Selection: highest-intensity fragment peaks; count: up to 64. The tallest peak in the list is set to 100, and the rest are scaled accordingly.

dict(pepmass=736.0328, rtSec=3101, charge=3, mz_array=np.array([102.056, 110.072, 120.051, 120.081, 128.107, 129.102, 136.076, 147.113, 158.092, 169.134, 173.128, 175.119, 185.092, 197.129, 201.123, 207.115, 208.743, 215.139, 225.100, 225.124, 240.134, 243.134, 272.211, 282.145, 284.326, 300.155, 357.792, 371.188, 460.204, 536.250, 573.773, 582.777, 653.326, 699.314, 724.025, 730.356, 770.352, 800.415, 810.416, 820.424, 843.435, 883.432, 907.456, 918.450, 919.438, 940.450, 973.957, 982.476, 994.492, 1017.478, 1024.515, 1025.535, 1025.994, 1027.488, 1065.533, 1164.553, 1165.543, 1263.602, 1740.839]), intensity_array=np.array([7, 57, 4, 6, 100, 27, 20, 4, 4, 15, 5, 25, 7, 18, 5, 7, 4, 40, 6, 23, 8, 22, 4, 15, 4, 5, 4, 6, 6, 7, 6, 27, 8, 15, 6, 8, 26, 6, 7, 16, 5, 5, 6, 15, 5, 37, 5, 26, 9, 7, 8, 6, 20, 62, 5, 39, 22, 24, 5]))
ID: (+42.01)-ISGASEKDIVHSGLAYTMER 0.90
PTMs: acetylation on the N-terminus | Calculated mass: 2205.0736 Da | Mass error: +1.4 ppm | Explained intensity: 75% | Species: Homo sapiens | Neutral mass: 2205.077 Da
Fragment assignments:
ion	m/z
y1	175.119
y4	536.250
y5	699.314
y6	770.352
y7	883.432
y8	940.450
y9	1027.488
y10	1164.553
y10(2+)	582.777
y11	1263.602
y14(2+)	810.416
y16(2+)	918.450
y18(2+)	982.476
y19(2+)	1025.994
b2	243.134
b3	300.155
b4	371.188
y1-17	158.092
y10-18(2+)	573.773
y18-17(2+)	973.957
y19-17(2+)	1017.478
b2-18	225.124
b3-18	282.145
b13-18(2+)	653.326
a1	128.107
a2	215.139
p-17(3+)	730.356
internal-HS	225.100
internal-SEKD	460.204
immonium E	102.056
immonium H	110.072
immonium Y	136.076

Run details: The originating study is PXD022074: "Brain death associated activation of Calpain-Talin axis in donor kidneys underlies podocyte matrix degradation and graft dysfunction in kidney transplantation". Derived from Homo sapiens. The sample: run type: fraction series; material: kidney cortex biopsy, pooled; fraction: gel slice 13. The digesting enzyme was trypsin. Analysis was carried out on Q Exactive HF.